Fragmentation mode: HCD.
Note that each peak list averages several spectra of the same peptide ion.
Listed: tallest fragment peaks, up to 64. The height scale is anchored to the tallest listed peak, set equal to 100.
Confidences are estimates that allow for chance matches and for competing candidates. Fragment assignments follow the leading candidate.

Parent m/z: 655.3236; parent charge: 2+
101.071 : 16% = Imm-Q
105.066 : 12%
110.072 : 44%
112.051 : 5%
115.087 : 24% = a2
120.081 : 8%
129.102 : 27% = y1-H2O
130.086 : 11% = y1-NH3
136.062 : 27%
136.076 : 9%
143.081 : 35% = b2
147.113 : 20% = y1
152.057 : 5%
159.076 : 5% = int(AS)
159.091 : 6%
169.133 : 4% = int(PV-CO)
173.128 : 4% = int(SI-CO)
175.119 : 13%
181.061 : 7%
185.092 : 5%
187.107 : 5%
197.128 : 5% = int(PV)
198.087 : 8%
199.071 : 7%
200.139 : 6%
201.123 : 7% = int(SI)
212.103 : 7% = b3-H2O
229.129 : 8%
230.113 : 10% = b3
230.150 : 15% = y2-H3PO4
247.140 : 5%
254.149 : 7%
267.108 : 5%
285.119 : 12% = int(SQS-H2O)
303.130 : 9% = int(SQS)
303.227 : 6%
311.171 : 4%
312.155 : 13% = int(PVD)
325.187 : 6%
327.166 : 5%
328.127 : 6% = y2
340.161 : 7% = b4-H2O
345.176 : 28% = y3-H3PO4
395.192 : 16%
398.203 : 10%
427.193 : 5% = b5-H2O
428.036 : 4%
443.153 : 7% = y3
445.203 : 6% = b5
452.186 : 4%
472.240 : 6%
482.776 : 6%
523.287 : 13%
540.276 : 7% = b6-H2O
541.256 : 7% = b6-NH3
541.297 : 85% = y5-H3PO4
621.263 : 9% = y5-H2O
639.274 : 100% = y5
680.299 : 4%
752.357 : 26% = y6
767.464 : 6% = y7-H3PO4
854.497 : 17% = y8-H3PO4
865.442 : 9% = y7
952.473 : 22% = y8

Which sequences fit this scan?
AASQSIIPVDT(+79.97)K
Probability correct: 0.99

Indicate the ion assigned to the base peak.
Assignment for m/z 639.274: y5, i.e. the last 5 residues (PVDTK), charge 1+.

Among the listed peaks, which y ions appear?
y1, y2, y3, y5, y6, y7 and y8.

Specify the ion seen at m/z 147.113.
m/z 147.113 is identified as y1, representing the last residue (K), charge 1+.

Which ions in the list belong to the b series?
b2, b3 and b5.